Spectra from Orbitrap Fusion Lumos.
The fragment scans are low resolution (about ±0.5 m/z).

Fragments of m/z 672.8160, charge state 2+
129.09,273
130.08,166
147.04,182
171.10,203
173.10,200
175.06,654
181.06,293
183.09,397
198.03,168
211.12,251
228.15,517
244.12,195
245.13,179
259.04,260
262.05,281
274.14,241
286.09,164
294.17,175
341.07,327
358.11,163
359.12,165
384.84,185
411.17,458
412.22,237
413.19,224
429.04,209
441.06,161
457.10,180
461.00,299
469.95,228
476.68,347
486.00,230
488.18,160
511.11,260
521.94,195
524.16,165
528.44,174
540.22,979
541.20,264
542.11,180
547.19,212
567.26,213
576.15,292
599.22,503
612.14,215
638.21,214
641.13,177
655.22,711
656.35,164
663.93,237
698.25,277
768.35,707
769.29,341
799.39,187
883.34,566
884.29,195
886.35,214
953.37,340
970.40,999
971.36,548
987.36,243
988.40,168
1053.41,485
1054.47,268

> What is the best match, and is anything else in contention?
1) LNM(ox)SDLDEHVR 99%

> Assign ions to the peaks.
175.06 is y1, 211.12 is b2-NH3, 228.15 is b2, 274.14 is y2, 358.11 is b3-NH3, 384.84 is y6²⁺, 411.17 is y3, 540.22 is y4, 541.20 is y4+i, 638.21 is y5-NH3, 655.22 is y5, 656.35 is y5+i, 663.93 is parent-H2O²⁺, 768.35 is y6, 769.29 is y6+i, 883.34 is y7, 884.29 is y7+i, 970.40 is y8, 971.36 is y8+i, 1053.41 is b9-H2O, 1054.47 is b9-H2O+i